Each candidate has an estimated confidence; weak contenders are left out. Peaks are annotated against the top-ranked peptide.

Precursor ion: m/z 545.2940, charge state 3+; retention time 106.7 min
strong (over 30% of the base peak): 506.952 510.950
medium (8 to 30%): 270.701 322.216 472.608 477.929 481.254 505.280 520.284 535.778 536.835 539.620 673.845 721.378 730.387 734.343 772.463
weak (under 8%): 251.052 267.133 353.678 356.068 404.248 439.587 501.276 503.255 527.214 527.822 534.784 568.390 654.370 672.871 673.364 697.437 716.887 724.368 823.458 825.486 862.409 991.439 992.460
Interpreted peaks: y13^3 506.952 | y6^2 322.216 | b11^2 673.845 | b12^2 730.387 | b12-H2O^2 721.378 | b6 734.343 | y7 772.463 | prec-NH3^3 539.620 | b8 991.439 | b7 862.409
Rank 1: DGERLYQEARKIVG
Assignment confidence: 90%
Alternatives: n/a
Explained intensity: 44%
Bond coverage: 6 of 13
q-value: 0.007
Species: Homo sapiens
Observed mass: 1632.860 Da

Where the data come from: Organism(s): Homo sapiens. Sample conditions: material: peripheral blood mononuclear cells; clinical group: acute myeloid leukemia; extract: HLA-bound peptides (immunoprecipitation). Prep note: protease digestion skipped. The fragmentation method was CID.